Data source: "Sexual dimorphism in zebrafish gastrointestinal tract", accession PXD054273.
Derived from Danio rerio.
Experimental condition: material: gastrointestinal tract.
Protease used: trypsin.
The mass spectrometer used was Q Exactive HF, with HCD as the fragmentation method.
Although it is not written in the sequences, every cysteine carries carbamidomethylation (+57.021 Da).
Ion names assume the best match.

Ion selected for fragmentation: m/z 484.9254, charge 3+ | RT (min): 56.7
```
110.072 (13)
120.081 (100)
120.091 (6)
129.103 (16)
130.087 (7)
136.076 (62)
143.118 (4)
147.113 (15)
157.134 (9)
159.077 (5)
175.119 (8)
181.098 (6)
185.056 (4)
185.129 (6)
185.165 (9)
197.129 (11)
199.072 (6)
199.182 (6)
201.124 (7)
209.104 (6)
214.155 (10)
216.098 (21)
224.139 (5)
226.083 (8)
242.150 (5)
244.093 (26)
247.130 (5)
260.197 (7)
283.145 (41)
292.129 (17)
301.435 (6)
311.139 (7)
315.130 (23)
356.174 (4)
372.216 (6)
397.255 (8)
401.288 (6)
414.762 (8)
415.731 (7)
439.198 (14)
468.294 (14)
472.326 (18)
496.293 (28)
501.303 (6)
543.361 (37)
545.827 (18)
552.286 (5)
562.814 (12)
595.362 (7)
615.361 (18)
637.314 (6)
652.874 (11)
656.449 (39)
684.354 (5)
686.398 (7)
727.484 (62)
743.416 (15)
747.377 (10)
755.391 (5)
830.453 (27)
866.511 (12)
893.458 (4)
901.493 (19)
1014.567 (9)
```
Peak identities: [(147.11, "y1 +K"), (260.20, "y2 +I"), (397.26, "y3 +H"), (468.29, "y4 +A"), (615.36, "y5 +F"), (686.40, "y6 +A"), (743.42, "y7 +G"), (372.22, "y7++"), (830.45, "y8 +S"), (415.73, "y8++"), (901.49, "y9 +A"), (1014.57, "y10 +L"), (311.14, "b2 +FY"), (439.20, "b3 +Q"), (552.29, "b4 +L"), (129.10, "y1-H2O"), (130.09, "y1-NH3"), (562.81, "y11-H2O++"), (283.15, "a2"), (157.13, "int. LA-CO"), (159.08, "int. AS"), (185.13, "int. LA"), (209.10, "int. AH"), (214.16, "int. QL-CO"), (216.10, "int. ASG"), (242.15, "int. QL"), (292.13, "int. YQ"), (356.17, "int. FAH"), (110.07, "imm. H"), (120.08, "imm. F"), (136.08, "imm. Y")]
Interpretation: FYQLASGAFAHIK
Assignment confidence: 0.99
Precursor error: -1.2 ppm
Matched intensity: 55%
Bonds covered: 11 of 12
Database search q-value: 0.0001
Taxon: Danio rerio
Looks chimeric with: NEALAALLR/2 at m/z 485.79, with y1 175.12, b2 244.09, b3 315.13, y3 401.29, y4 472.33, y5 543.36, y6 656.45, y7 727.48